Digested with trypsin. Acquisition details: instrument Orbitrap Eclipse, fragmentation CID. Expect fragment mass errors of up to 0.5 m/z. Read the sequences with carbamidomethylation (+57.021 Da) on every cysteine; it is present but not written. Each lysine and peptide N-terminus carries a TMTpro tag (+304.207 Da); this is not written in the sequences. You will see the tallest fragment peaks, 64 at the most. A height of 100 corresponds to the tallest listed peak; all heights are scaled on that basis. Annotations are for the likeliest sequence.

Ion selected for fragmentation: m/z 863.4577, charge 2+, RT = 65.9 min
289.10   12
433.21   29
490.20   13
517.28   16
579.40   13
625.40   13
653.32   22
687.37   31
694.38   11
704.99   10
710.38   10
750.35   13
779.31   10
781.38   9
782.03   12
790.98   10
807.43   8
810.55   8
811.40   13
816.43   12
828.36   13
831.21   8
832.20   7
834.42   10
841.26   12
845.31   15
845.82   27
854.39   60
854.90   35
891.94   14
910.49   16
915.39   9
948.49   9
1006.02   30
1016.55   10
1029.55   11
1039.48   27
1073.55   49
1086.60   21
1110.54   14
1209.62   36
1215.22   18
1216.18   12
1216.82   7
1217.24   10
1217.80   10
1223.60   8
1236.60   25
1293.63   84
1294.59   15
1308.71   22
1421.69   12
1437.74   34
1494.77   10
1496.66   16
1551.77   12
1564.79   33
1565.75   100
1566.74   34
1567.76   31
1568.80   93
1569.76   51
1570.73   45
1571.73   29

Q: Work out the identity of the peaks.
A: {"y3": 289.10, "y5": 517.28, "y7": 687.37, "y8": 816.43, "y9": 915.39, "y10": 1016.55, "y11": 1073.55, "y12": 1236.60, "y13": 1293.63, "b1": 433.21, "b2": 490.20, "b3": 653.32, "b4": 710.38, "b5": 811.40, "b6": 910.49, "b7": 1039.48, "b8": 1110.54, "b9": 1209.62, "b10": 1308.71, "b11": 1437.74, "b12": 1494.77, "b13": 1551.77, "a3": 625.40, "prec-H2O^2": 854.39, "y13 isotope": 1294.59}

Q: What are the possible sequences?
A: QGYGTVEAVVEGGR (confidence 0.99)

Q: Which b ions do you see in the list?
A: b1, b2, b3, b4, b5, b6, b7, b8, b9, b10, b11, b12 and b13.

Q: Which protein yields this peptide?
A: RND multidrug efflux transporter, Acriflavin resistance protein (KY5_2148c, A0A291Q6M6), residues 938 to 951.

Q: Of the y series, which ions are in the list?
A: y3, y5, y7, y8, y9, y10, y11, y12 and y13.